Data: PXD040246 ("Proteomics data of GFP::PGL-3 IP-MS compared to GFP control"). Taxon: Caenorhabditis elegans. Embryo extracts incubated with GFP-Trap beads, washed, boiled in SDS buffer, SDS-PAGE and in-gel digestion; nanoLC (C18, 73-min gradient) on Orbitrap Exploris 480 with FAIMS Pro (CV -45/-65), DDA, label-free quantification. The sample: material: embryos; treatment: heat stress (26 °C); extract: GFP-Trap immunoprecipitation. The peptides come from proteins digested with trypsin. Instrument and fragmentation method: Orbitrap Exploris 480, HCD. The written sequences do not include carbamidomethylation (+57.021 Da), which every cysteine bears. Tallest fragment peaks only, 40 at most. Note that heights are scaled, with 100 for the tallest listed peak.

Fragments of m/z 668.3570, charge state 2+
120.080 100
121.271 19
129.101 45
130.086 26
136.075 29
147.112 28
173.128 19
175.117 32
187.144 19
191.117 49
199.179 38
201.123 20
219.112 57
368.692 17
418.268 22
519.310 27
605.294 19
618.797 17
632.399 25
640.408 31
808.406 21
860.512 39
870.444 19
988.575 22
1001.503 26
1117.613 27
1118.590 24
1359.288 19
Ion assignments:
y1 +K 147.112
y4 +SLA 418.268
y5 +T 519.310
y6 +L 632.399
y8 +DL 860.512
y9 +Q 988.575
y10 +E 1117.613
b2 +FA 219.112
b10 1118.590
y1-H2O 129.101
y1-NH3 130.086
y2-NH3 201.123
a2 191.117
Imm-F 120.080
Match: FAEQDLLTSLAK
Estimated confidence: strong, 90%
Lower-ranked matches: none in contention
Formula: C60H98N14O20
Mass error: -6.5 ppm
Explained intensity: 61%
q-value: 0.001
Taxon: Caenorhabditis elegans
Neutral mass: 1334.699 Da
Stretches of unproven order: F1-A2, D5-L6, S9-L10